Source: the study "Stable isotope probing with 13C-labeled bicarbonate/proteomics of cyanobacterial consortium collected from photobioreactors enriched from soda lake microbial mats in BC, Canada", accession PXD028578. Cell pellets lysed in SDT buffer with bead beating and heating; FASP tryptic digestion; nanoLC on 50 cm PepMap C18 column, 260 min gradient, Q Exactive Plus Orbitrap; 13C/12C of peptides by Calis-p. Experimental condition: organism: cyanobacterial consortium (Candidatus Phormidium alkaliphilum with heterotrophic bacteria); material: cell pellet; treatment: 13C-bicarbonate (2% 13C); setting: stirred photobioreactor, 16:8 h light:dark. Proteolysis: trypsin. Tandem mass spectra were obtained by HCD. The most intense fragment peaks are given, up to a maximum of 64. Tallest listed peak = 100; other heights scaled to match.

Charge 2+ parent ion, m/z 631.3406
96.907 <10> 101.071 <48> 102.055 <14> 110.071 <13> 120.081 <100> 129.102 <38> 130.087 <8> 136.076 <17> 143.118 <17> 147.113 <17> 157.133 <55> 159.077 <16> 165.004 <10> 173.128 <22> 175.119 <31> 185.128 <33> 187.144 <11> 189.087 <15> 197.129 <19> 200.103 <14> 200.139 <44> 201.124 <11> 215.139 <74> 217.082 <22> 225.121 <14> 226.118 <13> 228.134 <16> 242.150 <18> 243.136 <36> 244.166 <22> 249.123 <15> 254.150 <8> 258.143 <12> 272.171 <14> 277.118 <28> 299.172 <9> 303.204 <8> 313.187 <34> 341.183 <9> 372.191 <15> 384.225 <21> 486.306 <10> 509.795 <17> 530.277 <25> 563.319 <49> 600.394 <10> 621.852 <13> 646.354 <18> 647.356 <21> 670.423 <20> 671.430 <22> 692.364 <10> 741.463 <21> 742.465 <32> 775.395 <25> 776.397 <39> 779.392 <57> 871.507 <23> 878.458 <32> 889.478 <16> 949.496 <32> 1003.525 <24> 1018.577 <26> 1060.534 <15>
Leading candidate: ALQAVSEPYGVK
Confidence: 99%
Alternative assignments: none
Calculated mass: 1260.6714 Da; Precursor error: -3.8 ppm; Matched intensity: 35%; Bond coverage: 8 of 11; Precursor neutral mass: 1260.667 Da; Residues whose order the peaks leave open: A1-L2, P8-Y9, G10-V11
Annotated peaks:
* 779.392 = y(7)
* 157.133 = a(2)
* 563.319 = y(5)
* 101.071 = Imm-Q
* 129.102 = y(1)-H2O
* 313.187 = b(3)
* 185.128 = b(2)
* 949.496 = y(9)
* 878.458 = y(8)
* 530.277 = y(10)-H2O(2+)
* 384.225 = b(4)
* 147.113 = y(1)
* 136.076 = Imm-Y
* 1060.534 = y(10)-NH3
* 102.055 = Imm-E
* 258.143 = int. AVS
* 692.364 = y(6)
* 299.172 = int. QAV
* 303.204 = y(3)
* 130.087 = y(1)-NH3